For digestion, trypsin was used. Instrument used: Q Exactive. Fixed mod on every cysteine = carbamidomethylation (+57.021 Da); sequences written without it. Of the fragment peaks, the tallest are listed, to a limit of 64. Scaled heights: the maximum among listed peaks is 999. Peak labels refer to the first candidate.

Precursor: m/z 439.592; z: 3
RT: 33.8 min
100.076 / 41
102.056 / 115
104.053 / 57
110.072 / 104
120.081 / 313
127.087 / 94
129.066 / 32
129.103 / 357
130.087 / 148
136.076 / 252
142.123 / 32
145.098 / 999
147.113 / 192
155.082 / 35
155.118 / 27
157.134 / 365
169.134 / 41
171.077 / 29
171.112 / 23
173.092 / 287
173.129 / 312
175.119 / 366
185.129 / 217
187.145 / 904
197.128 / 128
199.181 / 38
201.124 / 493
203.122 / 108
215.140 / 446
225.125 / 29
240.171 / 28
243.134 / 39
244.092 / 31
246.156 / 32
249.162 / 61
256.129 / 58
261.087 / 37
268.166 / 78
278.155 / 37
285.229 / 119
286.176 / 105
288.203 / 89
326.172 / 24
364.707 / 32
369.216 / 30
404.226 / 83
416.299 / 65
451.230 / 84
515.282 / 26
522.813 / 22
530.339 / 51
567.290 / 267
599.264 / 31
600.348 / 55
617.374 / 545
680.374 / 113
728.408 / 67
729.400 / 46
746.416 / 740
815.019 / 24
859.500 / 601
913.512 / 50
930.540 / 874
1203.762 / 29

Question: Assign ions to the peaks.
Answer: 175.119: y1 | 288.203: y2 | 416.299: y3 | 530.339: y4 | 617.374: y5 | 746.416: y6 | 859.500: y7 | 930.540: y8 | 173.092: b2 | 515.282: b10^2 | 600.348: y5-NH3 | 728.408: y6-H2O | 364.707: y6-H2O^2 | 913.512: y8-NH3 | 155.082: b2-H2O | 256.129: b3-H2O | 369.216: b4-H2O | 145.098: a2 | 157.134: int. LA-CO | 185.129: int. LA | 187.145: int. TL-CO | 197.128: int. TL-H2O | 215.140: int. TL | 225.125: int. LE-H2O | 243.134: int. LE | 268.166: int. ATL-H2O | 286.176: int. ATL | 102.056: Imm-E

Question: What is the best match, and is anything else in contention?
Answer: TATLALESNKLR
Probability: 99%

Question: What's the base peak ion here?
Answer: What appears at m/z 145.098 is a2, namely the first 2 residues (TA), charge 1+, minus CO.

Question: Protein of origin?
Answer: Uncharacterized protein (HMPREF9195_00692, A0AA87TGZ4, Treponema medium), residues 65 to 76.

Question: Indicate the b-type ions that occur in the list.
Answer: b2 and b10.